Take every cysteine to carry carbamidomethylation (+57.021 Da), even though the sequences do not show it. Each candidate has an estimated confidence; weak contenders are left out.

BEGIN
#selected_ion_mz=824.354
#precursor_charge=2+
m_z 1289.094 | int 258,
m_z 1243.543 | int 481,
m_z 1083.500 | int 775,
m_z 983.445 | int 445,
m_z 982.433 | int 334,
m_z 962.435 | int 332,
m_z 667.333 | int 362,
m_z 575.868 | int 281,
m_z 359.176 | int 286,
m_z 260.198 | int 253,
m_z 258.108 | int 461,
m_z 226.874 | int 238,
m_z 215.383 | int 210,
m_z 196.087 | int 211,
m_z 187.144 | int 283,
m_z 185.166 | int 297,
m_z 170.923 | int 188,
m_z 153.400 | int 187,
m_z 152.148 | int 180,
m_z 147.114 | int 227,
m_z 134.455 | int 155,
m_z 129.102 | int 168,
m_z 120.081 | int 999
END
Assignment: EGAFCTWEYDELK (near certain)
Modifications: only the fixed ones; Elemental formula: C74H102N16O25S; Monoisotopic mass: 1646.6923 Da; Protein match: Spermatogenesis-associated protein 20 isoform X1 (LOC113491897, A0A7E5V9G1); Residues: 426-438; Taxon: Trichoplusia ni; Stretches of unproven order: E1-A3, T6-E8, Y9-E11
Annotated peaks:
120.081 immonium F
129.102 y1-H2O
147.114 y1
258.108 b3
260.198 y2
667.333 y5
1083.500 y8
1243.543 y9

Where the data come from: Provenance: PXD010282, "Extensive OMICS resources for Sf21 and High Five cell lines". The study's record names Spodoptera frugiperda and Trichoplusia ni. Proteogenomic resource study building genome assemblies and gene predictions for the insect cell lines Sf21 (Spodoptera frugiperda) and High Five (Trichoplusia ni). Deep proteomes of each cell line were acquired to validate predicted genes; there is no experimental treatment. Experimental condition: strain: High Five; material: cells; extract: tryptic peptides, high pH reversed-phase prefractionated; method: MaxQuant Andromeda peak list, HCD FTMS. The sample was digested using trypsin. Fragment m/z values are singly charged equivalents where a charge could be assigned, and as recorded otherwise.